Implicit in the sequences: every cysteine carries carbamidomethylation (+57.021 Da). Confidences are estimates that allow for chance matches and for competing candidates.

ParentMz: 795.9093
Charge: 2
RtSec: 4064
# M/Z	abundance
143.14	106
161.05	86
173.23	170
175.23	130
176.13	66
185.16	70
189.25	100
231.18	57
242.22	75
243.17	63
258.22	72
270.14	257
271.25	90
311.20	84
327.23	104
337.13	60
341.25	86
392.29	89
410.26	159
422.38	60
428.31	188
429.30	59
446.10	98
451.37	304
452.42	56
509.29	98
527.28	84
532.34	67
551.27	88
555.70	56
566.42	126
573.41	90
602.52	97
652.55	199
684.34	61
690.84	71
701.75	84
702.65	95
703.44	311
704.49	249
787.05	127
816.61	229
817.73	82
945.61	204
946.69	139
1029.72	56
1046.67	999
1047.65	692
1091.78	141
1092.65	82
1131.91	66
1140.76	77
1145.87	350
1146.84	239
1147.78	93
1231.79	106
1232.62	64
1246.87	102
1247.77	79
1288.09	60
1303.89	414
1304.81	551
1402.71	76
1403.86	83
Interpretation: STVGTVTEIHDYLR (prob. 0.99)
PTMs: none | Theoretical neutral mass: 1589.8049 Da | Intensity explained: 57% | Backbone bonds with an ion: 11 of 13 | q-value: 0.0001 | Protein match: UvrABC system protein A (uvrA, Q46577) | Location: 97-110 | Measured neutral mass: 1589.804 Da | Stretches of unproven order: S1-T2, Y12-L13
Peak identities: 175.23 y1; 451.37 y3; 566.42 y4; 703.44 y5; 816.61 y6; 945.61 y7; 1046.67 y8; 1145.87 y9; 573.41 y9++; 1246.87 y10; 1303.89 y11; 189.25 b2; 1140.76 b11; 1029.72 y8-NH3; 327.23 b4-H2O; 428.31 b5-H2O; 527.28 b6-H2O; 652.55 y11++ or b12++; 787.05 precursor-H2O++; 452.42 y3 isotope; 817.73 y6 isotope; 946.69 y7 isotope; 1047.65 y8 isotope; 1146.84 y9 isotope; 1247.77 y10 isotope

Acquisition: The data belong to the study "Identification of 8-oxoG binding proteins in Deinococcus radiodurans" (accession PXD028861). Sample from Deinococcus radiodurans R1 = ATCC 13939 = DSM 20539. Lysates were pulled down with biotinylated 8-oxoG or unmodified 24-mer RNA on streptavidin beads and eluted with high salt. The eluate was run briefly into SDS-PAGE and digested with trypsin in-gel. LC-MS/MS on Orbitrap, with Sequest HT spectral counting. Sample details: strain: R1 (ATCC 13939); material: whole-cell lysate; genotype: wild type; treatment: 8-oxoG-modified RNA bait; medium: TGY; time: harvested at OD600 0.8; extract: RNA affinity pull-down eluate. The peptides come from proteins digested with trypsin. The fragmentation method was HCD. Fragment tolerance: 0.5 m/z.